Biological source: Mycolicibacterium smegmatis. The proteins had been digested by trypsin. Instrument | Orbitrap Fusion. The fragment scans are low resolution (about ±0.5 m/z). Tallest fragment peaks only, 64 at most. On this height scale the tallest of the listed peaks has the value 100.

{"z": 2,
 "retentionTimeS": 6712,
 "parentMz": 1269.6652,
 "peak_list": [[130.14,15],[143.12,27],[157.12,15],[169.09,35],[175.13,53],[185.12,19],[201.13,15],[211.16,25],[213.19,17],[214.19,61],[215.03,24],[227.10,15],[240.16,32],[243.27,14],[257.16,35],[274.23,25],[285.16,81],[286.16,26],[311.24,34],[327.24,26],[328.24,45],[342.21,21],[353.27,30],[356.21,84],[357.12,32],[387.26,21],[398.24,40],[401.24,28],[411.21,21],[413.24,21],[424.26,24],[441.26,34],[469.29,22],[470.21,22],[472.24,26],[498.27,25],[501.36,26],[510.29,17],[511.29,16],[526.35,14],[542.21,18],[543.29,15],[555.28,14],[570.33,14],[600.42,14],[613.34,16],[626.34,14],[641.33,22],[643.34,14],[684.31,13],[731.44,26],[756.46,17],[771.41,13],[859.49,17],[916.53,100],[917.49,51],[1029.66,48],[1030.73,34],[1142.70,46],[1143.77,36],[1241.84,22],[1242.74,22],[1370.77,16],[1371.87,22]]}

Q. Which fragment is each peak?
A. 143.12 = b(2); 157.12 = y(1)-H2O; 175.13 = y(1); 214.19 = b(3); 257.16 = a(4) or y(2)-NH3; 274.23 = y(2); 285.16 = b(4); 328.24 = a(5); 356.21 = b(5); 387.26 = y(3); 441.26 = a(6); 469.29 = b(6); 498.27 = a(7); 501.36 = y(4); 526.35 = b(7); 600.42 = y(5); 613.34 = a(8); 641.33 = b(8); 731.44 = y(6); 756.46 = b(9); 859.49 = y(7); 916.53 = y(8); 917.49 = y(8) isotope; 1029.66 = y(9); 1030.73 = y(9) isotope; 1142.70 = y(10); 1143.77 = y(10) isotope; 1241.84 = y(11); 1242.74 = y(11) isotope; 1370.77 = y(12)

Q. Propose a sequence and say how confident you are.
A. AAAAALGDDPDTVEVLIGQMVNLVR, almost certain

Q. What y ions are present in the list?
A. y1, y2, y3, y4, y5, y6, y7, y8, y9, y10, y11 and y12.